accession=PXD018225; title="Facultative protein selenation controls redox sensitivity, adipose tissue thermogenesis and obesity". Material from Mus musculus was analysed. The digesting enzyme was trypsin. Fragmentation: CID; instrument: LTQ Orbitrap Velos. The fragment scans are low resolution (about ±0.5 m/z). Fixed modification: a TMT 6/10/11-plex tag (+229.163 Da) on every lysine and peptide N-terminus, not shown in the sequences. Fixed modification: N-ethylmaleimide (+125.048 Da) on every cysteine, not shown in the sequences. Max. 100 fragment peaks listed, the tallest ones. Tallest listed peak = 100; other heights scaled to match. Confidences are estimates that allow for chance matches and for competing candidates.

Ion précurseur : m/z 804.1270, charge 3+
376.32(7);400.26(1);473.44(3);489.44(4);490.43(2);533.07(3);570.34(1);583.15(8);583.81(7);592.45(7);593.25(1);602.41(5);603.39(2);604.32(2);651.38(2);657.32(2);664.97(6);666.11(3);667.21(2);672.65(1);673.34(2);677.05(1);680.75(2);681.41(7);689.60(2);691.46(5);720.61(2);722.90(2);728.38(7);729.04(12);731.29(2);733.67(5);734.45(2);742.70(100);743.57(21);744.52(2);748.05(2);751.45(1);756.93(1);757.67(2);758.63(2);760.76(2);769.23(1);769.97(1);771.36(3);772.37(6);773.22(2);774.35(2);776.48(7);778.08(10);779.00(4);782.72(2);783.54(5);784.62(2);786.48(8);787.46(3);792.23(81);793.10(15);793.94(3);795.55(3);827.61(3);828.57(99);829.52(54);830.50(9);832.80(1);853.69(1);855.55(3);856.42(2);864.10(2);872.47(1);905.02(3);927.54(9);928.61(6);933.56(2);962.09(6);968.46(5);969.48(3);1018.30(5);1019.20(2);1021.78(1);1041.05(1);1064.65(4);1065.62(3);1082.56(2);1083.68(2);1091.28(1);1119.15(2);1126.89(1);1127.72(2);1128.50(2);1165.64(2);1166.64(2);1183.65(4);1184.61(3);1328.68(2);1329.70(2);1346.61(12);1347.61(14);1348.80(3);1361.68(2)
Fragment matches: [(376.32, "y1"), (489.44, "y2"), (602.41, "y3"), (828.57, "y5"), (927.54, "y6"), (855.55, "b5"), (968.46, "b6"), (1082.56, "b7"), (1183.65, "b8"), (592.45, "b8(2+)"), (1346.61, "b9"), (742.70, "b10(2+)"), (792.23, "b11(2+)"), (905.02, "b13(2+)"), (1018.30, "b15(2+)"), (603.39, "y3 iso1"), (829.52, "y5 iso1"), (856.42, "b5 iso1"), (928.61, "y6 iso1"), (969.48, "b6 iso1"), (1184.61, "b8 iso1")]
Candidate: GICNLLNTYHVPELIK
Est. probability: 99%
Also possible: -
Formula: C105[13C]8H182N24[15N]2O29S | Monoisotopic mass: 2409.3496 Da | Error: +4.0 ppm | Matched intensity: 60% | Cleavages seen: 10 of 15 | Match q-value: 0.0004 | Source protein: Leucine-rich PPR motif-containing protein, mitochondrial (Lrpprc, Q6PB66) | Residues: 624-639 | Taxon: Mus musculus | Precursor neutral mass: 2409.359 Da